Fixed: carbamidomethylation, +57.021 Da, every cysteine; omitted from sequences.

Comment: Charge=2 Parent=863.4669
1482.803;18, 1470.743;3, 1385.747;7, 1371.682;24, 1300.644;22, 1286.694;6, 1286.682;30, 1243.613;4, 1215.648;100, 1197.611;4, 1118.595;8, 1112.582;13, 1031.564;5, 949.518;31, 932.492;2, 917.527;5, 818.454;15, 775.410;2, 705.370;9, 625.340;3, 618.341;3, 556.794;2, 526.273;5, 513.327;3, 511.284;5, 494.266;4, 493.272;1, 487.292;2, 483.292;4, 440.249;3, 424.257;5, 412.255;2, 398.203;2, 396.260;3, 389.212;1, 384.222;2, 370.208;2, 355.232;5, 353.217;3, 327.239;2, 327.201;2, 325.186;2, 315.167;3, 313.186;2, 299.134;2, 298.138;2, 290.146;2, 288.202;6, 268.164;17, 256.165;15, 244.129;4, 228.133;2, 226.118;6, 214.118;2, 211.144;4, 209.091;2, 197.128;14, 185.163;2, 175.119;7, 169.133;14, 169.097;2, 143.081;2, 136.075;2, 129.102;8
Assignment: DKPVAPSNVLSMAQLR (prob. 99%)
Chemical formula: C74H128N22O23S; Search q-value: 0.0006; Observed mass: 1724.919 Da; Order taken from the database: D1-K2, A13-Q14
Peak identities:
- y11, 1215.648
- y14, 1482.803
- internal PVA, 268.164
- y7, 818.454
- internal PV-CO, 169.133
- internal PV, 197.128
- y6, 705.370
- y10, 1118.595
- y13, 1385.747
- y1, 175.119
- b2-H2O, 226.118
- y2, 288.202
- y12, 1286.694
- y8, 917.527
- b5, 511.284
- y9, 1031.564
- a5, 483.292
- b2, 244.129
- y5, 618.341
- b4, 440.249
- internal KPVA, 396.260
- internal NVL, 327.201
- y4, 487.292
- internal PSN, 299.134
- internal NV, 214.118
- internal PSNV, 398.203
- a4, 412.255
- a3, 313.186
- internal AP, 169.097
- b5-H2O, 493.272

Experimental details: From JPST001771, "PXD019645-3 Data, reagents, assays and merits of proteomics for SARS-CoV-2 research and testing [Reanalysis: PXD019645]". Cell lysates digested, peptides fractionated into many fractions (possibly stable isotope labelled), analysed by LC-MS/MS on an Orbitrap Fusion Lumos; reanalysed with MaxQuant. Conditions of this sample: material: cells. Digestion enzyme: trypsin. The instrument in this experiment was Orbitrap Fusion Lumos.